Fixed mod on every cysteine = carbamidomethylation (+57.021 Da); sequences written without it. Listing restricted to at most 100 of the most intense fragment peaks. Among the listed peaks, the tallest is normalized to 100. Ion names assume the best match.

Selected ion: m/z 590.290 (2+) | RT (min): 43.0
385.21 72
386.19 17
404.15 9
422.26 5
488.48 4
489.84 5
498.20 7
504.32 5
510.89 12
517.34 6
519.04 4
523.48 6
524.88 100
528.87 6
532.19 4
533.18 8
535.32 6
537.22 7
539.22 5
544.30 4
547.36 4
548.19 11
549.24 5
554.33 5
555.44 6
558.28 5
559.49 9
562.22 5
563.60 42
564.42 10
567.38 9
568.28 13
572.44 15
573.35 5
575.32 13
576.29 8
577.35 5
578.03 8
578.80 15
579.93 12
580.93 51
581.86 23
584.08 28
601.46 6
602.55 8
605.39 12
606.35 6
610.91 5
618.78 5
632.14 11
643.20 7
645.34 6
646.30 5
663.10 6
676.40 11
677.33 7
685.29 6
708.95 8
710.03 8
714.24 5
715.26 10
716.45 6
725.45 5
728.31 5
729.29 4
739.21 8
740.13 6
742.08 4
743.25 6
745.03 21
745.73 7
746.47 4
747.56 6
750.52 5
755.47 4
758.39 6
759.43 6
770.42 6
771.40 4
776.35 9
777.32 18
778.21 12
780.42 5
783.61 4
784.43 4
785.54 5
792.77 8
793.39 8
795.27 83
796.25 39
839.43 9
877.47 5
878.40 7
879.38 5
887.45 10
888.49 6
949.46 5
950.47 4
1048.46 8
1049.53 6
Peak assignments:
- 385.21: y4
- 548.19: y5
- 605.39: y6
- 676.40: y7
- 504.32: b4
- 575.32: b5
- 632.14: b6
- 795.27: b7
- 949.46: b9
- 1048.46: b10
- 777.32: b7-H2O
- 580.93: precursor-H2O++
- 386.19: y4 isotope
- 549.24: y5 isotope
- 606.35: y6 isotope
- 778.21: b7-H2O isotope
- 796.25: b7 isotope
- 1049.53: b10 isotope
Candidate: CTIEAGYPGVL
Match confidence: firm
Next best: none close
Molecular formula: C52H82N12O17S
Explained intensity: 35%
Species: Homo sapiens
Measured neutral mass: 1178.565 Da
Peptide ends: one end was not made by the enzyme
Order taken from the database: C1-E4, P8-G9

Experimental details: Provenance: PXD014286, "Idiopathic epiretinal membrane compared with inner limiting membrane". The sample is from Homo sapiens. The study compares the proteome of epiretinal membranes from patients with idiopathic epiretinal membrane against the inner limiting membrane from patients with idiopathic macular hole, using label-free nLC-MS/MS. The sample: material: epiretinal membrane; clinical group: idiopathic epiretinal membrane. The digest was prepared with trypsin. Run on Orbitrap Fusion, fragmented with CID. Fragment tolerance: 0.5 m/z.